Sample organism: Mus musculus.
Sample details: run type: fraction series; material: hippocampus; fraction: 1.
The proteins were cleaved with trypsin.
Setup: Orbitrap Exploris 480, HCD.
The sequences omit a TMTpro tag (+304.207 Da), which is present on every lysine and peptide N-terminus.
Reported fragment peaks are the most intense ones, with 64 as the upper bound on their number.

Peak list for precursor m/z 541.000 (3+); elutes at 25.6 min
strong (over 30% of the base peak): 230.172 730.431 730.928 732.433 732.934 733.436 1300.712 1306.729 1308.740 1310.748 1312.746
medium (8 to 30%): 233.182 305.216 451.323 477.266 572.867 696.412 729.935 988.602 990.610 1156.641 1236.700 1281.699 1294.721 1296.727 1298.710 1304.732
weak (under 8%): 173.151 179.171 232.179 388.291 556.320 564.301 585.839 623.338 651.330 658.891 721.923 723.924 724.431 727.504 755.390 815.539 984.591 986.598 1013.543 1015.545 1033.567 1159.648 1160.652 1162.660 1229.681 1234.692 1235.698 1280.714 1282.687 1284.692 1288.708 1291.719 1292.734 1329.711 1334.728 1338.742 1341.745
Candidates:
1) GDSSSKK, highly likely, 90%
Theoretical neutral mass: 1619.9664 Da | Explained intensity: 9% | Bond coverage: 4 of 6 | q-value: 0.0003 | Protein match: Protein disulfide-isomerase A6 (Pdia6, Q922R8) | Position in protein: 154-160 | Protein's organism: Mus musculus | Precursor neutral mass: 1619.978 Da
Marked peaks:
  451.323 y1
  572.867 y5++
  477.266 b2
  564.301 b3
  651.330 b4
  585.839 b6++
  623.338 a4
  305.216 tag ion